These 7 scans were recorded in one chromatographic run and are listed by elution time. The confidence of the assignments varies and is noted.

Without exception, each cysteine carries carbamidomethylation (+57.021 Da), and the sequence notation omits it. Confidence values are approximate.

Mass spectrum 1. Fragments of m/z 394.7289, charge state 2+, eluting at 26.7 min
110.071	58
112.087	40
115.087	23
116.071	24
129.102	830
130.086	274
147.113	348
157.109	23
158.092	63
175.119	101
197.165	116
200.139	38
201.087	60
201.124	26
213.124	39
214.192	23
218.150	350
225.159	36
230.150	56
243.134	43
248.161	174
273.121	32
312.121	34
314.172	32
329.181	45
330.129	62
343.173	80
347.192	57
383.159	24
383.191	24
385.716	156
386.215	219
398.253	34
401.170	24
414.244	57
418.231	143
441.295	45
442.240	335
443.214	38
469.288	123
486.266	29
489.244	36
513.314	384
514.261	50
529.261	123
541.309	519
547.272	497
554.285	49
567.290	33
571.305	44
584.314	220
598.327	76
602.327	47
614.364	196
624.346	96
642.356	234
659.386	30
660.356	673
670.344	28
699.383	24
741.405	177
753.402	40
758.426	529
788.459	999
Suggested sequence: KIEAEAK
Match probability: 0.99
Chemical formula: C34H61N9O12
Monoisotopic mass: 787.4440 Da
Mass error: -0.9 ppm
Bonds covered: 6 of 6
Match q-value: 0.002
Specificity: one end was not made by the enzyme
Annotation: 147.113 is y(1), 218.150 is y(2), 347.192 is y(3), 418.231 is y(4), 547.272 is y(5), 660.356 is y(6), 571.305 is b(5), 129.102 is y(1)-H2O, 130.086 is y(1)-NH3, 200.139 is y(2)-H2O, 201.124 is y(2)-NH3, 329.181 is y(3)-H2O, 529.261 is y(5)-H2O, 225.159 is b(2)-NH3, 213.124 is b(4)-NH3^2, 554.285 is b(5)-NH3, 214.192 is a(2), 386.215 is parent-NH3^2, 312.121 is internal-EAE-H2O, 314.172 is internal-IEA, 330.129 is internal-EAE, 443.214 is internal-IEAE

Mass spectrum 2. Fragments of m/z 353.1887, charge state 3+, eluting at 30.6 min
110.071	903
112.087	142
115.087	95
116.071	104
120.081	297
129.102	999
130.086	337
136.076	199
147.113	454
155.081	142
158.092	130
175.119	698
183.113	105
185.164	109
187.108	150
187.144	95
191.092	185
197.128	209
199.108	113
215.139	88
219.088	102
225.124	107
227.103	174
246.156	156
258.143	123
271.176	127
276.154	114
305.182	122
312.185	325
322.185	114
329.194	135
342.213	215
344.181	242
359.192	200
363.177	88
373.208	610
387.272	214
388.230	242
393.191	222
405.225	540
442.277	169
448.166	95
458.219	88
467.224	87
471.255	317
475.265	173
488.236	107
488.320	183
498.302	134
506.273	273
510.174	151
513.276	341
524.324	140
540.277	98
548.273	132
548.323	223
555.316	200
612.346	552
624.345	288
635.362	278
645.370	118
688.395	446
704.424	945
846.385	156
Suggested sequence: KAAAEVDPEK
Match probability: 0.99
Chemical formula: C45H76N12O17
Monoisotopic mass: 1056.5451 Da
Mass error: -0.8 ppm
Bonds covered: 7 of 9
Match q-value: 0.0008
Specificity: one end was not made by the enzyme
Annotation: 147.113 is y(1), 276.154 is y(2), 373.208 is y(3), 187.108 is y(3)^2, 488.236 is y(4), 271.176 is b(3), 342.213 is b(4), 471.255 is b(5), 129.102 is y(1)-H2O, 130.086 is y(1)-NH3, 258.143 is y(2)-H2O, 183.113 is b(2)-NH3

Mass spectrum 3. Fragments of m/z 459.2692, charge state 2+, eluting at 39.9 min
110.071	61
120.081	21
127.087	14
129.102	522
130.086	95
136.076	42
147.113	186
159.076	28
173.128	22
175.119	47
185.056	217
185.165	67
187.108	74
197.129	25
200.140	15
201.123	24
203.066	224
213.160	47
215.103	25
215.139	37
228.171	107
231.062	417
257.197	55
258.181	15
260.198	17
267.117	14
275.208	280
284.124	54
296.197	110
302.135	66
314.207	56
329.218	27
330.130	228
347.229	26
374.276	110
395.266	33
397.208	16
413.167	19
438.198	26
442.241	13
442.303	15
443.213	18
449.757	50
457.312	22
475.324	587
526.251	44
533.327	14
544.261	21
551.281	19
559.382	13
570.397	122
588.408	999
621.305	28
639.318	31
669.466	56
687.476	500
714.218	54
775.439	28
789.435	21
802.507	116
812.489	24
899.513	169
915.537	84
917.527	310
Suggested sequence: DDVLTVKK
Match probability: 0.99
Chemical formula: C40H72N10O14
Monoisotopic mass: 916.5229 Da
Mass error: +1.0 ppm
Bonds covered: 7 of 7
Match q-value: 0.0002
Specificity: one end was not made by the enzyme
Annotation: 147.113 is y(1), 275.208 is y(2), 374.276 is y(3), 475.324 is y(4), 588.408 is y(5), 687.476 is y(6), 802.507 is y(7), 231.062 is b(2), 330.130 is b(3), 443.213 is b(4), 544.261 is b(5), 129.102 is y(1)-H2O, 130.086 is y(1)-NH3, 257.197 is y(2)-H2O, 258.181 is y(2)-NH3, 457.312 is y(4)-H2O, 570.397 is y(5)-H2O, 669.466 is y(6)-H2O, 526.251 is b(5)-H2O, 203.066 is a(2), 302.135 is a(3), 917.527 is parent, 173.128 is internal-TV-CO, 185.165 is internal-VL-CO, 187.108 is internal-DV-CO, 197.129 is internal-LT-H2O, 201.123 is internal-TV, 213.160 is internal-VL, 215.103 is internal-DV, 215.139 is internal-LT, 228.171 is internal-VK, 296.197 is internal-VLT-H2O, 314.207 is internal-VLT, 329.218 is internal-TVK, 442.303 is internal-LTVK

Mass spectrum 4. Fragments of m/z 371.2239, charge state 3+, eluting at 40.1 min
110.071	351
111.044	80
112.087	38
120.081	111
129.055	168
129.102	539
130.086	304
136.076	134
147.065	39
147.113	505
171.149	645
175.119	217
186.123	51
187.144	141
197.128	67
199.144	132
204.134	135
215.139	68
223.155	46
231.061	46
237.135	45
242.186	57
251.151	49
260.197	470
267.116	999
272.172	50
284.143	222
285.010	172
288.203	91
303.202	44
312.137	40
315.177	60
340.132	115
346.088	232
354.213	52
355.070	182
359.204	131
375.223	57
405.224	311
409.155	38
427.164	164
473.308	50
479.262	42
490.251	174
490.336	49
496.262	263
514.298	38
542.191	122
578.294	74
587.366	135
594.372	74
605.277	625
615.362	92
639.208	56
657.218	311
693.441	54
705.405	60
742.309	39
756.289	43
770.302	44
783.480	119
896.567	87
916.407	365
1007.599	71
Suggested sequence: SQNRPILVGK
Match probability: 0.75
Annotation: 147.113 is y(1), 204.134 is y(2), 303.202 is y(3), 896.567 is y(8), 129.102 is y(1)-H2O, 130.086 is y(1)-NH3, 186.123 is y(2)-H2O, 1007.599 is y(9)-NH3, 112.087 is imm(R-NH3)

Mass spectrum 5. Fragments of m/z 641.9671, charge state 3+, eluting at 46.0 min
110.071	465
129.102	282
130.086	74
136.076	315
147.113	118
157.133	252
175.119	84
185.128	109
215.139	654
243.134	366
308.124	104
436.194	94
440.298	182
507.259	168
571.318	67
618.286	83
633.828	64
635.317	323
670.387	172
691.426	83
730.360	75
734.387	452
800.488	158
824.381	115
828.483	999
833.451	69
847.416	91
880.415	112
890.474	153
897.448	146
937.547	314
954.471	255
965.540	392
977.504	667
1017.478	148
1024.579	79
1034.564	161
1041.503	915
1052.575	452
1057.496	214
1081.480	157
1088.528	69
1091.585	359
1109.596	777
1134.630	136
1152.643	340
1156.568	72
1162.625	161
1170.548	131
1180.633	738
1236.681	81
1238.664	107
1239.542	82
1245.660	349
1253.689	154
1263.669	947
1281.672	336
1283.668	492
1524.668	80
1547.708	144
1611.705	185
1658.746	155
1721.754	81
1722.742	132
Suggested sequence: AIQSGDLSAHGM(+15.99)SVYESR
Match probability: 0.50
Annotation: 175.119 is y(1), 1081.480 is y(9), 1239.542 is y(11), 1524.668 is y(14), 1611.705 is y(15), 618.286 is y(17)^3, 185.128 is b(2), 635.317 is y(5)-H2O, 880.415 is y(8)-CH4SO, 1017.478 is y(9)-CH4SO, 1547.708 is y(15)-CH4SO, 1721.754 is y(16)-H2O, 1722.742 is y(16)-NH3, 157.133 is a(2), 110.071 is imm(H), 136.076 is imm(Y)

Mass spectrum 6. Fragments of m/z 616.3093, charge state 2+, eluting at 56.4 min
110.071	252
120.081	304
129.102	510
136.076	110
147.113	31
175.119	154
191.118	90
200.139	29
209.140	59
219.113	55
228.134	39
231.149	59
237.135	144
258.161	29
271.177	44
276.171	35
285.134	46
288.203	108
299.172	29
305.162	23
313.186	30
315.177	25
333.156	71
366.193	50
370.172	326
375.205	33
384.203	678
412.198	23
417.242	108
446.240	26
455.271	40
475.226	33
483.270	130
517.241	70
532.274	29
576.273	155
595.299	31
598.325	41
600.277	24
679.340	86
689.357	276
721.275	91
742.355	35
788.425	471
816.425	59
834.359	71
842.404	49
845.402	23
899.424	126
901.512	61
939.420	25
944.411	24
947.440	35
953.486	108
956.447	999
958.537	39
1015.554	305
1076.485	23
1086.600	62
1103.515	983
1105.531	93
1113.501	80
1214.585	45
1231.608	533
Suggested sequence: KFGGYFDELR
Match probability: 0.99
Chemical formula: C58H82N14O16
Monoisotopic mass: 1230.6033 Da
Mass error: +0.6 ppm
Bonds covered: 9 of 9
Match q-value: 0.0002
Specificity: one end was not made by the enzyme
Annotation: 175.119 is y(1), 288.203 is y(2), 417.242 is y(3), 532.274 is y(4), 679.340 is y(5), 842.404 is y(6), 899.424 is y(7), 956.447 is y(8), 1103.515 is y(9), 276.171 is b(2), 944.411 is b(8), 271.177 is y(2)-NH3, 939.420 is y(8)-NH3, 258.161 is b(2)-H2O, 1231.608 is parent, 120.081 is imm(F), 136.076 is imm(Y)

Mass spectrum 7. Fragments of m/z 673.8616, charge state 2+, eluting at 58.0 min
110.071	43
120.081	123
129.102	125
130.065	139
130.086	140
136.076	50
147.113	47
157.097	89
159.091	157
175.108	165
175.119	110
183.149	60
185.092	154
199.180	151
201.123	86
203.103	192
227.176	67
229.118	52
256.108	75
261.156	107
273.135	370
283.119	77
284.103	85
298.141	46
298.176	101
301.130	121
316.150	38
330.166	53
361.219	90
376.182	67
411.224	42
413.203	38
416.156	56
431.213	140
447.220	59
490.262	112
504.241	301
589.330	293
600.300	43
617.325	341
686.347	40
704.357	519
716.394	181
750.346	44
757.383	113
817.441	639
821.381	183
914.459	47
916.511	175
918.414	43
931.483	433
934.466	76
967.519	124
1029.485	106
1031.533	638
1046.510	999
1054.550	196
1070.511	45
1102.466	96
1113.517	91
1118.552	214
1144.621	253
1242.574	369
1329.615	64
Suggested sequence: TTLDVTVLGADNK
Match probability: 0.99
Chemical formula: C57H99N15O22
Monoisotopic mass: 1345.7089 Da
Mass error: -0.2 ppm
Bonds covered: 11 of 12
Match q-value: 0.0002
Specificity: one end was not made by the enzyme
Annotation: 147.113 is y(1), 261.156 is y(2), 376.182 is y(3), 447.220 is y(4), 504.241 is y(5), 617.325 is y(6), 716.394 is y(7), 817.441 is y(8), 916.511 is y(9), 1031.533 is y(10), 1144.621 is y(11), 203.103 is b(2), 431.213 is b(4), 129.102 is y(1)-H2O, 130.086 is y(1)-NH3, 600.300 is y(6)-NH3, 185.092 is b(2)-H2O, 298.176 is b(3)-H2O, 413.203 is b(4)-H2O, 175.108 is a(2), 298.141 is internal-DVT-H2O, 316.150 is internal-DVT, 330.166 is internal-TLD

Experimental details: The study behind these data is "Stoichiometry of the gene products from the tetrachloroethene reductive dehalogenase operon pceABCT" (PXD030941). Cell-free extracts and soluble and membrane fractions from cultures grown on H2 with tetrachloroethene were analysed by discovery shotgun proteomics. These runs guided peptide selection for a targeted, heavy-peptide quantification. Enzyme used for proteolysis: trypsin. Run on Orbitrap Exploris 480.